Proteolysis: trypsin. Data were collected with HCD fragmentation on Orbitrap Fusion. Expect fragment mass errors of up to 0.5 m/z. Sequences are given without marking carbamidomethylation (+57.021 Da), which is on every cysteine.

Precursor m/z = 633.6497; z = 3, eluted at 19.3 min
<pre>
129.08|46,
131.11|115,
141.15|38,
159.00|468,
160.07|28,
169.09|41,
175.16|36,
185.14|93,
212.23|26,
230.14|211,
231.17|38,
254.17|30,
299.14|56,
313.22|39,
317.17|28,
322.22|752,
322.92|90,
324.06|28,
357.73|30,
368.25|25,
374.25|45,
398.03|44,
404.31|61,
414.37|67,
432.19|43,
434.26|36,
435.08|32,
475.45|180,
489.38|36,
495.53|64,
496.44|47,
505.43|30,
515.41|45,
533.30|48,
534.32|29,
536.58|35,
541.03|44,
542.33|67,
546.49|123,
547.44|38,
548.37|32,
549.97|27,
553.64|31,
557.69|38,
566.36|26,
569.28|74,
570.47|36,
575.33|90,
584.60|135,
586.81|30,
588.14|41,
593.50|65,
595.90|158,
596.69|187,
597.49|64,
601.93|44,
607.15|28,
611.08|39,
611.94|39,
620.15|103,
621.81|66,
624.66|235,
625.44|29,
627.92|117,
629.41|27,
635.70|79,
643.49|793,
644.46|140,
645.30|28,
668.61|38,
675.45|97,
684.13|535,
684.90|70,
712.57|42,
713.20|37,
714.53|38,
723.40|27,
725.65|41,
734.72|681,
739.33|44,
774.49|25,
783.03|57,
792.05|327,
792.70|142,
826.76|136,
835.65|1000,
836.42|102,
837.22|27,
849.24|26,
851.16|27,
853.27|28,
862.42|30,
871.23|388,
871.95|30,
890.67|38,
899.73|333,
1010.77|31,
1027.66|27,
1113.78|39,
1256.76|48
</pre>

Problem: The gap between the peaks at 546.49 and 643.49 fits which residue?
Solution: The interval measures 97.00 and matches proline (P), residue mass 97.05.

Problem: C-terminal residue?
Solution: Arginine, i.e. R.

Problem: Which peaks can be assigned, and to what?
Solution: a2 = 131.11 | b2-H2O = 141.15 | b2 = 159.00 | y1 = 175.16 | b3-H2O = 212.23 | b3 = 230.14 | b4 = 317.17 | y7^2 = 322.22 | b5 = 432.19 | y5 = 475.45 | b6 = 533.30 | y6 = 546.49 | y6 13C = 547.44 | b12^2 = 549.97 | y19-H2O^3 = 575.33 | b13-H2O^2 = 584.60 | b13^2 = 593.50 | b14-H2O^2 = 620.15 | precursor-H2O^3 = 627.92 | y7 = 643.49 | y7 13C = 644.46 | y15^2 = 684.13 | y8 = 714.53 | y16^2 = 734.72 | y17^2 = 792.05 | y18-H2O^2 = 826.76 | y18^2 = 835.65 | y19^2 = 871.23 | y20^2 = 899.73 | y13 = 1113.78 | b14 = 1256.76

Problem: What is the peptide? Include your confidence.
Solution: TGASDTPRPAGSSAPAAGTAR
Estimated confidence: very high

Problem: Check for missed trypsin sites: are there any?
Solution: No site was missed.